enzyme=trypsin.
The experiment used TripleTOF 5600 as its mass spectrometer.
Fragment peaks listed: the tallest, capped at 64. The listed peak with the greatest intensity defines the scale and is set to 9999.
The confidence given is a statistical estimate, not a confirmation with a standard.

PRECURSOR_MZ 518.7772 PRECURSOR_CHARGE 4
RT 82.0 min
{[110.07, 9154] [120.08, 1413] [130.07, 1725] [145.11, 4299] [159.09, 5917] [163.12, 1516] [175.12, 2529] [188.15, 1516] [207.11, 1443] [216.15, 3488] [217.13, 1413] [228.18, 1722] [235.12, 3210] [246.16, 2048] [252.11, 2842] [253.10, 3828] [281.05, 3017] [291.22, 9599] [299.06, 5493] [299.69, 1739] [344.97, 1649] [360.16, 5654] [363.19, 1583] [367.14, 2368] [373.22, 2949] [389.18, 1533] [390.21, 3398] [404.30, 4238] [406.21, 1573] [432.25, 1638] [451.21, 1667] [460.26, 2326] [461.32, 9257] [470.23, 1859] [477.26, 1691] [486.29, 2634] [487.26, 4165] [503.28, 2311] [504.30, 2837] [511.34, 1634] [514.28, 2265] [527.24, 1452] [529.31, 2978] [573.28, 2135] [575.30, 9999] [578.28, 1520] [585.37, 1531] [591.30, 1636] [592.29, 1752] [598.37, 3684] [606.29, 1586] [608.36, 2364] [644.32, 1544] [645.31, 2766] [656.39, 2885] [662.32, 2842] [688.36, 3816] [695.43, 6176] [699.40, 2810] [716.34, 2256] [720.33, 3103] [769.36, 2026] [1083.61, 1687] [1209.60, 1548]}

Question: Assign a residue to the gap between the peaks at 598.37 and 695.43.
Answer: A residue mass of 97.05, that of proline (P), matches the observed gap of 97.06.

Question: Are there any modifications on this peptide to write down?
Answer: Yes, the peptide bears an iTRAQ 4-plex tag on the N-terminus and an iTRAQ 4-plex tag on K15.

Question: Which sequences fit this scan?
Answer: [iTRAQ4plex]-APFDLWDHNHPHGIK[iTRAQ4plex] [probable]

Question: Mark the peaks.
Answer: imm(H) = 110.07, imm(F) = 120.08, imm(W) = 159.09, a1 = 188.15, b1 = 216.15, y1 = 291.22, y4 2+ = 299.69, int PFD = 360.16, y2 = 404.30, b3 = 460.26, y3 = 461.32, b4 = 575.30, y9-NH3 2+ = 591.30, y4 = 598.37, y5 = 695.43, y8 = 1083.61